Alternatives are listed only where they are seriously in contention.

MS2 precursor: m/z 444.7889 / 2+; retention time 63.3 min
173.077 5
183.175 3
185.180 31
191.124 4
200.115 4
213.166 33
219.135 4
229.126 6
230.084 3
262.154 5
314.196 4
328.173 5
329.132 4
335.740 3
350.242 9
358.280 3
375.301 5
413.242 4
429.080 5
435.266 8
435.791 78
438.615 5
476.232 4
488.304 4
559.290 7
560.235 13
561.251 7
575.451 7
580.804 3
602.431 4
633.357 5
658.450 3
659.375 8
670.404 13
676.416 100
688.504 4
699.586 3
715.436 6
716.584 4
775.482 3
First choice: LVTITLTK
How sure: 90%
Runners-up: n/a
Molecular formula: C41H77N9O12; Error: -6.7 ppm; Matched intensity: 53%; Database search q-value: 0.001; Protein: Nuclear migration protein nudC (AB1Y20_006413, A0AB34J353); Location: 224-231; Organism: Prymnesium parvum; Observed mass: 887.563 Da
Peak annotations:
- y6, 676.416
- y7, 775.482
- b2, 213.166
- b3, 314.196
- y6-NH3, 659.375
- prec-H2O^2, 435.791

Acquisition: The biological material was derived from Prymnesium parvum. Protease: trypsin. The mass spectrometer used was Orbitrap Fusion, with CID as the fragmentation method.